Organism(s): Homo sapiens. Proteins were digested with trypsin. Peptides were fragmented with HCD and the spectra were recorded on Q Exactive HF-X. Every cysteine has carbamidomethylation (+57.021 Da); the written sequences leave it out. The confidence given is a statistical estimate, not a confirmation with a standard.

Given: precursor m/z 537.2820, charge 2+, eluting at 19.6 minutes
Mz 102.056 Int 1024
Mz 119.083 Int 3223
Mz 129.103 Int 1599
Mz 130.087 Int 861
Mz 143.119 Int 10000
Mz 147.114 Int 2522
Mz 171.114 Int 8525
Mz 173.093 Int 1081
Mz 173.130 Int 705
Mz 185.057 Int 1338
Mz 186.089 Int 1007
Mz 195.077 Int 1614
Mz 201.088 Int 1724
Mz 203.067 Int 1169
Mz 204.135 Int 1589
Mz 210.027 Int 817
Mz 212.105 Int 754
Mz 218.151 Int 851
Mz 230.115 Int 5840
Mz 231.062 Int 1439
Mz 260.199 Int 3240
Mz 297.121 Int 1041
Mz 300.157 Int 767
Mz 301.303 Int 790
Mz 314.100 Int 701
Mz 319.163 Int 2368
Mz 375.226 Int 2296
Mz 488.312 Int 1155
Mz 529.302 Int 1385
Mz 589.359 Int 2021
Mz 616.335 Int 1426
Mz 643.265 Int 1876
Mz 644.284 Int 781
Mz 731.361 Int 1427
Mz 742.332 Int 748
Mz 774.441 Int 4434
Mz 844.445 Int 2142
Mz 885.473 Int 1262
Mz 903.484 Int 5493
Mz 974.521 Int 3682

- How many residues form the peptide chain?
  It has 10 residues.

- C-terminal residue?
  It is lysine (K).

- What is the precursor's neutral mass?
  1072.549 Da; that is (m/z − 1.00728) times 2.

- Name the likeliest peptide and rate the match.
  - TQIDSPLN[Deamidated]GK (prob. 0.99)

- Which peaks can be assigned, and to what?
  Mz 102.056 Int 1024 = n/a
Mz 119.083 Int 3223 = n/a
Mz 129.103 Int 1599 = y1-H2O
Mz 130.087 Int 861 = y1-NH3
Mz 143.119 Int 10000 = n/a
Mz 147.114 Int 2522 = y1
Mz 171.114 Int 8525 = n/a
Mz 173.093 Int 1081 = n/a
Mz 173.130 Int 705 = n/a
Mz 185.057 Int 1338 = n/a
Mz 186.089 Int 1007 = n/a
Mz 195.077 Int 1614 = n/a
Mz 201.088 Int 1724 = n/a
Mz 203.067 Int 1169 = n/a
Mz 204.135 Int 1589 = y2
Mz 210.027 Int 817 = n/a
Mz 212.105 Int 754 = b2-H2O
Mz 218.151 Int 851 = n/a
Mz 230.115 Int 5840 = b2
Mz 231.062 Int 1439 = n/a
Mz 260.199 Int 3240 = n/a
Mz 297.121 Int 1041 = n/a
Mz 300.157 Int 767 = y6-NH3^2+
Mz 301.303 Int 790 = n/a
Mz 314.100 Int 701 = n/a
Mz 319.163 Int 2368 = y3
Mz 375.226 Int 2296 = n/a
Mz 488.312 Int 1155 = n/a
Mz 529.302 Int 1385 = y5
Mz 589.359 Int 2021 = n/a
Mz 616.335 Int 1426 = y6
Mz 643.265 Int 1876 = n/a
Mz 644.284 Int 781 = n/a
Mz 731.361 Int 1427 = y7
Mz 742.332 Int 748 = n/a
Mz 774.441 Int 4434 = n/a
Mz 844.445 Int 2142 = y8
Mz 885.473 Int 1262 = n/a
Mz 903.484 Int 5493 = n/a
Mz 974.521 Int 3682 = n/a